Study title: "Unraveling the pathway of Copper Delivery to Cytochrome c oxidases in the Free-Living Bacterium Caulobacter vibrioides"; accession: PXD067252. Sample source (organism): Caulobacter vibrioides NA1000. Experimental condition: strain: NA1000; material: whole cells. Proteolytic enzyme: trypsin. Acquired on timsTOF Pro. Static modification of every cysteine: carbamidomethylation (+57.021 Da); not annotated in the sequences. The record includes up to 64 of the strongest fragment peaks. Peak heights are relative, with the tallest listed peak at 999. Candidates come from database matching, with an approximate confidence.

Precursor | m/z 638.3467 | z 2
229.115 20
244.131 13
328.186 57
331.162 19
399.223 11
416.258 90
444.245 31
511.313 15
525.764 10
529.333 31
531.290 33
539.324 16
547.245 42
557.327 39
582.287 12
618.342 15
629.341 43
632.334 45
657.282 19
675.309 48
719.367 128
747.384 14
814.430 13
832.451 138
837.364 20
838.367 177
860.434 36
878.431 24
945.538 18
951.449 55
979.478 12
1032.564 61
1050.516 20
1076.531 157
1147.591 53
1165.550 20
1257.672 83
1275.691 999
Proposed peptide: KDSILSTDAGLR
ID confidence: confident
Modifications: none | Formula: C53H94N16O20 | Theoretical neutral mass: 1274.6830 Da | Intensity explained: 68% | Backbone bonds with an ion: 8 of 11 | Protein match: TonB-dependent receptor (CCNA_03023, A0A0H3CAJ6) | Taxon: Caulobacter vibrioides | Stretches of unproven order: A9-R12
Marked peaks:
| m/z | ion |
|---|---|
| 244.13 | b2 |
| 331.16 | b3 |
| 416.26 | y4 |
| 444.25 | b4 |
| 529.33 | a5 |
| 531.29 | y5 |
| 539.32 | b5-18 |
| 557.33 | b5 |
| 629.34 | precursor-18(2+) |
| 632.33 | y6 |
| 719.37 | y7 |
| 814.43 | y8-18 |
| 832.45 | y8 |
| 860.43 | b8 |
| 945.54 | y9 |
| 1032.56 | y10 |
| 1147.59 | y11 |
| 1275.69 | precursor |